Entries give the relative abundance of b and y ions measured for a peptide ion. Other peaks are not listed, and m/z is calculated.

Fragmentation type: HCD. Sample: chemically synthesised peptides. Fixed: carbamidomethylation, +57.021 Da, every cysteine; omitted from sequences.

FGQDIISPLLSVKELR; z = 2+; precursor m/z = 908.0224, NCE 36
175.12 = 9 = y1
205.10 = 9 = b2
288.20 = 18 = y2
333.16 = 18 = b3
417.25 = 5 = y3
448.18 = 53 = b4
479.31 = 1 = y8^2+
527.83 = 5 = y9^2+
545.34 = 8 = y4
561.27 = 11 = b5
571.35 = 3 = y10^2+
627.89 = 1 = y11^2+
644.41 = 5 = y5
674.35 = 1 = b6
731.44 = 17 = y6
844.53 = 11 = y7
957.61 = 5 = y8
1054.66 = 80 = y9
1141.69 = 100 = y10
1254.78 = 69 = y11
1367.86 = 9 = y12
1482.89 = 8 = y13

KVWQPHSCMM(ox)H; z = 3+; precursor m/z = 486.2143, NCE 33
156.08 = 100 = y1
228.17 = 3 = b2
303.11 = 3 = y2
388.71 = 1 = b6^2+
409.64 = 4 = y6^2+
432.23 = 1 = b7^2+
434.15 = 1 = y3
458.17 = 12 = y7^2+
512.25 = 3 = b8^2+
522.20 = 1 = y8^2+
542.31 = 1 = b4
577.77 = 1 = b9^2+
594.18 = 1 = y4
615.24 = 3 = y9^2+
664.77 = 2 = y10^2+
681.22 = 5 = y5
818.27 = 2 = y6
915.33 = 9 = y7

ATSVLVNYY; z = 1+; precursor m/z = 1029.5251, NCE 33
173.09 = 16 = b2
182.08 = 2 = y1
260.12 = 15 = b3
345.14 = 39 = y2
359.19 = 100 = b4
472.28 = 74 = b5
558.26 = 3 = y4
571.34 = 17 = b6
671.34 = 2 = y5
685.39 = 8 = b7
848.45 = 16 = b8

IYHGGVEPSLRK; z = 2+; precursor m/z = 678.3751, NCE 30
147.11 = 3 = y1
277.15 = 1 = b2
414.21 = 23 = b3
471.24 = 3 = b4
471.77 = 1 = y9^2+
528.26 = 2 = b5
540.30 = 100 = y10^2+
600.38 = 14 = y5
605.32 = 2 = b11^2+
621.83 = 16 = y11^2+
627.32 = 3 = b6
729.43 = 8 = y6
756.37 = 5 = b7
828.49 = 3 = y7
885.52 = 12 = y8
942.54 = 46 = y9
1079.60 = 8 = y10

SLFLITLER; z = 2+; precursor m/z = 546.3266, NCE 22
175.12 = 3 = y1
201.12 = 54 = b2
304.16 = 8 = y2
316.19 = 1 = y5^2+
348.19 = 58 = b3
372.73 = 1 = y6^2+
417.25 = 15 = y3
446.27 = 56 = y7^2+
461.28 = 36 = b4
502.81 = 1 = y8^2+
518.29 = 74 = y4
574.36 = 14 = b5
631.38 = 99 = y5
675.41 = 5 = b6
744.46 = 65 = y6
788.49 = 1 = b7
891.53 = 100 = y7
917.53 = 1 = b8

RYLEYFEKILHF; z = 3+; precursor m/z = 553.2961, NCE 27
166.09 = 100 = y1
303.15 = 22 = y2
329.21 = 7 = y5^2+
416.23 = 9 = y3
433.26 = 7 = b3
529.31 = 11 = y4
548.79 = 13 = y8^2+
562.30 = 61 = b4
613.32 = 13 = y9^2+
621.83 = 24 = b9^2+
657.41 = 22 = y5
678.37 = 36 = b10^2+
725.36 = 56 = b5
746.90 = 71 = b11^2+
786.45 = 30 = y6
872.43 = 25 = b6
933.52 = 15 = y7
1001.47 = 27 = b7

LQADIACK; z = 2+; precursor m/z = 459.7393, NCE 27
147.11 = 4 = y1
242.15 = 41 = b2
246.14 = 1 = y4^2+
303.65 = 1 = y5^2+
307.14 = 17 = y2
313.19 = 4 = b3
339.17 = 1 = y6^2+
378.18 = 18 = y3
403.20 = 5 = y7^2+
428.21 = 2 = b4
491.26 = 16 = y4
541.30 = 1 = b5
606.29 = 15 = y5
612.34 = 1 = b6
677.33 = 100 = y6
772.37 = 1 = b7
805.39 = 12 = y7